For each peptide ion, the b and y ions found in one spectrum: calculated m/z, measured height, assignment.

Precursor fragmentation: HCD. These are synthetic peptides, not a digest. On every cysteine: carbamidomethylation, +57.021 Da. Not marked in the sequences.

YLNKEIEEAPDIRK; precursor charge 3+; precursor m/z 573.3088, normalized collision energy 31
628.378/100 y5,
314.692/67 y5(2+),
416.298/47 y3,
721.386/35 y12(2+),
828.457/25 y7,
699.415/23 y6,
350.211/18 y6(2+),
664.364/17 y11(2+),
519.293/14 b4,
531.325/14 y4,
761.419/13 b6,
648.335/12 b5,
890.462/12 b7,
1019.504/12 b8,
957.500/11 y8,
600.317/10 y10(2+),
777.928/10 y13(2+),
277.155/9 b2,
1070.584/8 y9,
147.113/7 y1,
445.735/5 b7(2+),
510.256/5 b8(2+),
1199.627/5 y10,
1090.542/4 b9,
479.254/3 y8(2+),
303.214/2 y2,
414.732/2 y7(2+),
535.796/2 y9(2+),
266.166/1 y4(2+)

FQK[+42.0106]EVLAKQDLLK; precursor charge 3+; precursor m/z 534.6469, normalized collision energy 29
663.903/100 y11(2+),
147.113/25 y1,
744.461/24 y6,
615.330/21 b10(2+),
276.134/20 b2,
815.499/19 y7,
727.932/18 y12(2+),
514.329/10 y9(2+),
674.351/10 b5,
928.583/10 y8,
260.197/9 y2,
408.253/9 y7(2+),
578.850/9 y10(2+),
616.366/9 y5,
373.281/8 y3,
446.240/7 b3,
464.795/7 y8(2+),
575.282/7 b4,
1027.651/3 y9,
488.308/2 y4,
671.872/2 b11(2+),
787.435/2 b6,
1156.694/2 y10

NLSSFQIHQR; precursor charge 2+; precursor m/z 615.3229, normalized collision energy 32
1002.512/100 y8,
915.480/37 y7,
228.134/33 b2,
440.236/26 y3,
681.379/22 y5,
828.448/21 y6,
553.320/20 y4,
501.759/19 y8(2+),
303.178/12 y2,
175.119/9 y1,
315.166/6 b3,
458.243/5 y7(2+),
558.301/5 y9(2+),
414.727/3 y6(2+),
549.267/1 b5,
677.325/1 b6